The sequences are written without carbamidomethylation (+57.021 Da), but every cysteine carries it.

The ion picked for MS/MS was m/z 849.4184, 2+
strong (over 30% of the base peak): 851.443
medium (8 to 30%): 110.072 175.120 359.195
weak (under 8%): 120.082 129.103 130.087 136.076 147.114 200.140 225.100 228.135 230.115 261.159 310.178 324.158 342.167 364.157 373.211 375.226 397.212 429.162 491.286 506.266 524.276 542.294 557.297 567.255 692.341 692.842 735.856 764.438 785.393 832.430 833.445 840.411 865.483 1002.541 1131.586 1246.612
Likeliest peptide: GAVSHDEHTTVEFIR (confident, 99%)
Mods: none; Formula: C73H112N22O25; Mass error: +3.1 ppm; Matched intensity: 31%; Bond coverage: 9 of 14; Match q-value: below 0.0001; From protein: Peroxisomal hydratase-dehydrogenase-epimerase (FOX2, A0A1D8PJ13); Position in protein: 557-571; Species: Candida albicans; Observed mass: 1696.822 Da
Fragment matches: 175.120 is y1, 110.072 is imm. H, 557.297 is y9-H2O++, 1246.612 is y10, 1002.541 is y8, 865.483 is y7, 692.842 is y11++ M+1, 735.856 is y12++, 228.135 is b3, 1131.586 is y9, 840.411 is prec-H2O++, 120.082 is imm. F, 200.140 is a3, 692.341 is y11++, 764.438 is y6, 567.255 is b6, 785.393 is y13++

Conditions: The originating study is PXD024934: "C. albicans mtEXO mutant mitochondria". Organism of origin: Candida albicans. Recorded for this sample: material: isolated mitochondria; extract: FASP trypsin digest. Digest: trypsin. Instrument = LTQ Orbitrap Elite; fragmentation = HCD.